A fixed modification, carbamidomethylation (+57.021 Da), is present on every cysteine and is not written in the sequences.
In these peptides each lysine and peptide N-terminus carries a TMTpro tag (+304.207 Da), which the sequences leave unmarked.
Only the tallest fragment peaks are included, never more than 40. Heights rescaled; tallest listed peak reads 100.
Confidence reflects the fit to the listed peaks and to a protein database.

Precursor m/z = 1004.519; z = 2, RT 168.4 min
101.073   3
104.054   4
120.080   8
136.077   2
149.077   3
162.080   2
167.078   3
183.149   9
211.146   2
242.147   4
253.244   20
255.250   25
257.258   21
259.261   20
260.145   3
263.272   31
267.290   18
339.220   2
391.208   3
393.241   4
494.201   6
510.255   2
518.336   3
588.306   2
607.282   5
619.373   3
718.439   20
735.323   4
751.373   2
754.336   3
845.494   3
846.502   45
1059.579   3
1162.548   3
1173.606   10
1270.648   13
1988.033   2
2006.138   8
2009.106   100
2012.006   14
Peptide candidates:
#1 NVTVQPDDPISFMQL, high, 99%
Modifications: only the fixed ones
Molecular formula: C83[13C]7H143N19[15N]2O28S
Explained intensity: 27%
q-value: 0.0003
Precursor neutral mass: 2007.023 Da
Residues whose order the peaks leave open: N1-V2, P6-D8, I10-F12, M13-L15
Annotated peaks: 104.054 = imm(M), 120.080 = imm(F), 391.208 = y3, 518.336 = b2, 607.282 = y5-H2O, 619.373 = b3, 718.439 = b4, 846.502 = b5, 1162.548 = y10, 1173.606 = b8, 1270.648 = b9

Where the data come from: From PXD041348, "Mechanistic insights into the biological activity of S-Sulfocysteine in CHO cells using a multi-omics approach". The specimen is from Cricetulus griseus. The sample: run type: fraction series; strain: CHO-K1 GS; material: cells; extract: tryptic peptides, high pH reversed-phase fraction; fraction: fraction 3. Peptides were produced with trypsin as the protease. Recorded on timsTOF Pro.